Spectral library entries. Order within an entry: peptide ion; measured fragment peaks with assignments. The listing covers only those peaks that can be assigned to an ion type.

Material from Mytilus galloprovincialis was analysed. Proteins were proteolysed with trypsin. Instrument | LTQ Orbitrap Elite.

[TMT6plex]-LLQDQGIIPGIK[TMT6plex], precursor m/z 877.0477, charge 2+
230.1682 ... 88 (tag ion)
299.1685 ... 3 (int. QGI)
301.1122 ... 6 (int. DQG)
315.2565 ... 27 (a1)
343.2515 ... 46 (b1)
376.2728 ... 26 (y1)
428.3391 ... 4 (a2)
429.1677 ... 3 (int. QDQG)
456.3347 ... 21 (b2)
489.3547 ... 3 (y2)
546.3755 ... 6 (y3)
584.3910 ... 7 (b3)
643.4287 ... 100 (y4)
699.4176 ... 34 (b4)
756.5114 ... 10 (y5)
827.4730 ... 18 (b5)
856.4953 ... 4 (a6)
884.4958 ... 50 (b6)
969.5836 ... 21 (a7)
997.5801 ... 28 (b7)
1110.6643 ... 10 (b8)
Assignment confidence: confident